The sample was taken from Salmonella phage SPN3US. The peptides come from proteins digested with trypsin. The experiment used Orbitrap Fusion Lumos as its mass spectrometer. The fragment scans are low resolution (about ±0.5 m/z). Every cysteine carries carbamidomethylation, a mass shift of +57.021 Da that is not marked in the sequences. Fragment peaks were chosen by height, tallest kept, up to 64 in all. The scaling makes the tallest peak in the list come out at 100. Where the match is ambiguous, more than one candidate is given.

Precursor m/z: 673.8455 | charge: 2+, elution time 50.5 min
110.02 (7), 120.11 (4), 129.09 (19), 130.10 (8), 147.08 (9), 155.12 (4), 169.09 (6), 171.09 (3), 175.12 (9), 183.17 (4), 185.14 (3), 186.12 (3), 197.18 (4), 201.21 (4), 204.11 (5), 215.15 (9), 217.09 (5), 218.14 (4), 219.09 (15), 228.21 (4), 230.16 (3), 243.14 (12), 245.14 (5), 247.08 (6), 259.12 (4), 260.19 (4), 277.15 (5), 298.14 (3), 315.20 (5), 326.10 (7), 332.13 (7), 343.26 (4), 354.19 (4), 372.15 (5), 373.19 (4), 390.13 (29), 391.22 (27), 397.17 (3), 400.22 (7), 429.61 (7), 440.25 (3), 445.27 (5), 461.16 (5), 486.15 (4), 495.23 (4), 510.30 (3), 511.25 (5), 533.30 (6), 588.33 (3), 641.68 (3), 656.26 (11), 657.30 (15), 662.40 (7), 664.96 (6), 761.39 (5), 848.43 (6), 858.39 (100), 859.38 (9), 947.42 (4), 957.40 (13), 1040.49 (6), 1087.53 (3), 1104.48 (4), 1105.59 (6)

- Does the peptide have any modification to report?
  Yes: oxidation on M3.

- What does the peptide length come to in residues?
  Peptide length = 11 residues.

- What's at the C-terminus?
  It is arginine (R).

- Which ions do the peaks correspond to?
  175.12,y1 +R
533.30,y4 +CVV
662.40,y5 +E
761.39,y6 +V
858.39,y7 +P
1104.48,y9 +M[Oxidation]V
243.14,b2 +LE
390.13,b3 +M[Oxidation]
1087.53,y9-NH3
372.15,b3-H2O
215.15,a2
461.16,a4
657.30,a6
957.40,y8 or b8-NH3
664.96,parent-H2O^2
859.38,y7 iso1

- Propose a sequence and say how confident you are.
  LEM[Oxidation]VPVECVVR
How sure: 0.99
Competing matches: none